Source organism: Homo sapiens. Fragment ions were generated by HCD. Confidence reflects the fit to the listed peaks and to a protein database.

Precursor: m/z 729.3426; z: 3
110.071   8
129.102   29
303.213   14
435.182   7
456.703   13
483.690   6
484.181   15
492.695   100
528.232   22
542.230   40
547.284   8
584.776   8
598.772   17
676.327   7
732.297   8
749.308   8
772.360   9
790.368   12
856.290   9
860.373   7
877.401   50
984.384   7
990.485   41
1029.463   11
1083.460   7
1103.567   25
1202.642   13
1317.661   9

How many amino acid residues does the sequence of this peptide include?
18 residues in total.

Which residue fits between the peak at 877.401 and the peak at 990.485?
The distance between the peaks is 113.084, which fits the residue mass of leucine or isoleucine (L/I), 113.084.

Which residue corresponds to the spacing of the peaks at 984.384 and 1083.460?
The interval measures 99.076 and matches valine (V), residue mass 99.068.

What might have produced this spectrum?
- KC(cam)GQEEHDVLLSNEEDRK (secure)

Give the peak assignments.
303.213 y2 +RK | 547.284 y4 +ED | 676.327 y5 +E | 790.368 y6 +N | 877.401 y7 +S | 990.485 y8 +L | 1103.567 y9 +L | 1202.642 y10 +V | 1317.661 y11 +D | 1029.463 y17++ | 732.297 b6 | 435.182 b7++ +H | 984.384 b8 +D | 492.695 b8++ | 1083.460 b9 +V | 542.230 b9++ | 598.772 b10++ +L | 129.102 y1-H2O | 772.360 y6-H2O | 860.373 y7-NH3 | 483.690 b8-H2O++ | 484.181 b8-NH3++ | 110.071 immonium H

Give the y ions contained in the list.
y2, y4, y5, y6, y7, y8, y9, y10, y11 and y17.

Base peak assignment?
You are looking at b8++ at m/z 492.695, which corresponds to the first 8 residues (KCGQEEHD), charge 2+.

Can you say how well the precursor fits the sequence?
Theoretical m/z = 729.3429, thus error = -0.5 ppm.

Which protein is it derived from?
Testin (TES, Q9UGI8), residues 45 to 62.